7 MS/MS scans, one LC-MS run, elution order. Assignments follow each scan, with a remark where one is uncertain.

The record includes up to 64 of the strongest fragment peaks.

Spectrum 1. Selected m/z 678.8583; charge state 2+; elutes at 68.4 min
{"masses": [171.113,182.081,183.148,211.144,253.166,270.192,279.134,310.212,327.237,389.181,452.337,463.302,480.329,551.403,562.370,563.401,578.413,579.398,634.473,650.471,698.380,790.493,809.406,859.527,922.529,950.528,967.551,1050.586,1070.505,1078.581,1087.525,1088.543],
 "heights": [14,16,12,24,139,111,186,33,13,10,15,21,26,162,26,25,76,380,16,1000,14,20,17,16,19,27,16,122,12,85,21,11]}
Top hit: LGVPRPVAC(cam)QPY (confidence 0.90)
Protein match: Aldo/keto oxidoreductase, NADP-binding (mocA, Q1LAP0); Species: Cupriavidus metallidurans; Cleavage: one end was not made by the enzyme
Annotated peaks:
m/z 279.134: y2
m/z 1050.586: a10
m/z 1078.581: b10
m/z 950.528: b9
m/z 1087.525: y9
m/z 790.493: b8
m/z 922.529: a9
m/z 182.081: y1
m/z 171.113: b2
m/z 1070.505: y9-NH3
m/z 389.181: y3-H2O

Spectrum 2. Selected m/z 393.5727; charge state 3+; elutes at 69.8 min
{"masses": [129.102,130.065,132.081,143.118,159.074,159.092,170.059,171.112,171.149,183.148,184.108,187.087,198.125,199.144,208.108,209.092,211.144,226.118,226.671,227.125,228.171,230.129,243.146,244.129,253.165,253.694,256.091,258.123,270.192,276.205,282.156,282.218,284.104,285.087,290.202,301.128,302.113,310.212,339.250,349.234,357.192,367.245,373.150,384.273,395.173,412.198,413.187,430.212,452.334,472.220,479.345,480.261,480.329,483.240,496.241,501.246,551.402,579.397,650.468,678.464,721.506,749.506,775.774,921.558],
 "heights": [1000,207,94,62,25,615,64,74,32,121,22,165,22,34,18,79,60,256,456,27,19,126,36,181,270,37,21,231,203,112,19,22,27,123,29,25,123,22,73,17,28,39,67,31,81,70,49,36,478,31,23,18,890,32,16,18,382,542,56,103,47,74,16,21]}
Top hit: LRPIVVAWN(-nh3)K (confidence 0.75)
Annotated peaks:
m/z 129.102: y1-H2O
m/z 480.329: b4
m/z 159.092: imm. W
m/z 579.397: b5
m/z 452.334: a4
m/z 551.402: a5
m/z 253.165: b2-NH3
m/z 226.118: y2-H2O
m/z 270.192: b2
m/z 244.129: y2
m/z 678.464: b6
m/z 749.506: b7
m/z 339.250: a3
m/z 412.198: y3-H2O
m/z 650.468: a6
m/z 413.187: y3-NH3
m/z 721.506: a7
m/z 367.245: b3
m/z 430.212: y3
m/z 290.202: b5²⁺
m/z 357.192: VAW internal
m/z 310.212: PIV internal
m/z 501.246: y4
m/z 349.234: b3-H2O

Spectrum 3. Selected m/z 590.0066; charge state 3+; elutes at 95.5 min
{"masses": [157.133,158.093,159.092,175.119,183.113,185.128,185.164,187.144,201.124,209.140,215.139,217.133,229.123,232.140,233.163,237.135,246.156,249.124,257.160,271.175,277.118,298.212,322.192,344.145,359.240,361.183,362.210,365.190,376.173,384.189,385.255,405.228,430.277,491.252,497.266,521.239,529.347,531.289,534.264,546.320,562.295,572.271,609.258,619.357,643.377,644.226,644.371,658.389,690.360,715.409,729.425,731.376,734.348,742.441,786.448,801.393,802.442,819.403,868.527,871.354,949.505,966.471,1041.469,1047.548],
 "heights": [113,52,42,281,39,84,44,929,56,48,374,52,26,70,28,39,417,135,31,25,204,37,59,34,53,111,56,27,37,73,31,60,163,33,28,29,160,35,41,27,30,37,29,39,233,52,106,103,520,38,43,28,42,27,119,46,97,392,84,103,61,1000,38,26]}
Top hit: AILVNGETLNVPSAQIK via the M+1 peak (confidence 0.45)
Annotated peaks:
m/z 643.377: y6
m/z 157.133: a2
m/z 185.128: b2
m/z 322.192: y6²⁺
m/z 298.212: b3
m/z 742.441: y7
m/z 546.320: y5

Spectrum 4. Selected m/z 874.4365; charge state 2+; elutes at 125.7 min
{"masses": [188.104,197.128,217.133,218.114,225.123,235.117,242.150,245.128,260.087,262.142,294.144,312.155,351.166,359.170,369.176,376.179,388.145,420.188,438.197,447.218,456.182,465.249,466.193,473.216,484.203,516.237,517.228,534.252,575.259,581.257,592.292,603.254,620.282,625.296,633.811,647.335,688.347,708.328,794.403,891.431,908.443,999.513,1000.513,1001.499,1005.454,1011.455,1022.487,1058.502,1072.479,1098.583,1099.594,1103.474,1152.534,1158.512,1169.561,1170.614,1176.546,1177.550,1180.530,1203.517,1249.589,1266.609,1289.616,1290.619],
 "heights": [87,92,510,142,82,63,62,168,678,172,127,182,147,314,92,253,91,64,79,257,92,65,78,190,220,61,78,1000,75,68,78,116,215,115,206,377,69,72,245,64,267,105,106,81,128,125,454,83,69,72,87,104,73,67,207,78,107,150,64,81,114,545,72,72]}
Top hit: HPLSASDFSSFLLQAQ (confidence 0.65)
Annotated peaks:
m/z 1177.550: b11 M+1
m/z 218.114: y2
m/z 1011.455: b10-H2O
m/z 1176.546: b11
m/z 1290.619: b12 M+1
m/z 1289.616: b12
m/z 708.328: b7
m/z 1158.512: b11-H2O
m/z 235.117: b2

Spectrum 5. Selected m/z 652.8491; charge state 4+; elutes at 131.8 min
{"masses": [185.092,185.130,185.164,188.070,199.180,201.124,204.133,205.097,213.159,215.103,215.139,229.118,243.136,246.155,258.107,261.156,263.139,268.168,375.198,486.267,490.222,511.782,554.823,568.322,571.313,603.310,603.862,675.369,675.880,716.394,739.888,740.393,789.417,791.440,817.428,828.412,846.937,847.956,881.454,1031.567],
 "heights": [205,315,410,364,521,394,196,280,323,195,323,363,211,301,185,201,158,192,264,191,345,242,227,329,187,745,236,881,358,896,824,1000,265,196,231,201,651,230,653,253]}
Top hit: VQRPLH(cam)YAIVDEVDSILIDEAR (confidence 0.55); or (cam)-VQRPLHYAIVDEVDSILIDEAR (confidence 0.10)
Annotated peaks, assuming the first:
m/z 740.393: b12²⁺ M+1
m/z 716.394: y6
m/z 675.369: b11²⁺
m/z 739.888: b12²⁺
m/z 603.310: y5
m/z 881.454: b15-H2O²⁺
m/z 846.937: b14²⁺
m/z 185.164: IV-CO internal
m/z 201.124: SI internal
m/z 229.118: EV internal
m/z 490.222: y4
m/z 568.322: b9²⁺
m/z 213.159: IV internal
m/z 185.130: AI internal
m/z 246.155: y2
m/z 789.417: b13²⁺
m/z 375.198: y3
m/z 511.782: b8²⁺
m/z 215.103: VD internal

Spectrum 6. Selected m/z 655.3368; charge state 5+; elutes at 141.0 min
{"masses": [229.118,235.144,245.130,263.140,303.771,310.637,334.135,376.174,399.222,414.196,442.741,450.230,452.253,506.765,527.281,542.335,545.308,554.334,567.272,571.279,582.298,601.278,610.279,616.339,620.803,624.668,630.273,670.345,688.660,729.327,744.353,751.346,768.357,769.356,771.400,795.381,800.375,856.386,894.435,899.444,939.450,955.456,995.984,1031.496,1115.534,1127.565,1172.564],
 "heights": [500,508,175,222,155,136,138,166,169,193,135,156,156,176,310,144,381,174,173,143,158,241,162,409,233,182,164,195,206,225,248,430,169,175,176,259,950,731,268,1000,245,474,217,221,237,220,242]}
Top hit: FTLFEHHGATVVVDDAHNAPALEALAAALDR via the M+1 peak (confidence 0.90)
Protein match: Cyanophycin synthetase (cphA2, Q1LQI6); Species: Cupriavidus metallidurans
Annotated peaks:
m/z 616.339: y6
m/z 545.308: y5
m/z 894.435: b7-H2O
m/z 1115.534: b21²⁺
m/z 620.803: b11²⁺
m/z 1031.496: b19²⁺
m/z 995.984: b18²⁺
m/z 670.345: b12²⁺
m/z 571.279: b10²⁺

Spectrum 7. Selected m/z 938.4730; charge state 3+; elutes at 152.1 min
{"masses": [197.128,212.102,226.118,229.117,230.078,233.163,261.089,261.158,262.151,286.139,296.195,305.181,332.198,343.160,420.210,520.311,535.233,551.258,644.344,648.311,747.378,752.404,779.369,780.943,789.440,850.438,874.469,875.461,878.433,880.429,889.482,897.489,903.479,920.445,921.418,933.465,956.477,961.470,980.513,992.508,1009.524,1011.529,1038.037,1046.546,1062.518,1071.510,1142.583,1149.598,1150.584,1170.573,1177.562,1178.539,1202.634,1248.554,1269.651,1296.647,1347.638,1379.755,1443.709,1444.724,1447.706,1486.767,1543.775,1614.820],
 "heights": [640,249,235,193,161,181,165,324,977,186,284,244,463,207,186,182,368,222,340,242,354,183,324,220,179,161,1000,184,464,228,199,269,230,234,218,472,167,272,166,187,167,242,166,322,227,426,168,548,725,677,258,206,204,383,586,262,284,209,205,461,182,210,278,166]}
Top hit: DTFGILTHADVVPVVADEWVLDDGTK via the M+1 peak (confidence 0.99)
Protein match: Peptidase M20 dimerisation domain-containing protein (Rmet_4890, Q1LDM4); Species: Cupriavidus metallidurans
Annotated peaks:
m/z 1170.573: b11
m/z 1269.651: b12
m/z 933.465: y8
m/z 1071.510: b10
m/z 1248.554: y11
m/z 535.233: y5
m/z 747.378: y7
m/z 296.195: VVP internal
m/z 1347.638: y12
m/z 1543.775: y14
m/z 305.181: y3
m/z 648.311: y6
m/z 920.445: y17-NH3²⁺
m/z 1062.518: y9
m/z 286.139: ADV internal
m/z 420.210: y4
m/z 1142.583: a11
m/z 956.477: b9

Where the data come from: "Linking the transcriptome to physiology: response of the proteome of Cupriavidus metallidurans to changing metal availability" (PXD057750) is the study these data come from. The sample derives from Cupriavidus metallidurans CH34. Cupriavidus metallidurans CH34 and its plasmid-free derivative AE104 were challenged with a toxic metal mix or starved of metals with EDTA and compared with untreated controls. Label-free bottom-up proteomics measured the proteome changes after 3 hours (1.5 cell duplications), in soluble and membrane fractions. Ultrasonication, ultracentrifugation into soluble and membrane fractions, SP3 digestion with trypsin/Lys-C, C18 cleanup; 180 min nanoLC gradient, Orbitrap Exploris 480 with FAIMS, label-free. Sample details: medium: Tris-buffered mineral salt medium with sodium gluconate. Protease: trypsin. Spectra from Orbitrap Exploris 480, fragmentation method HCD.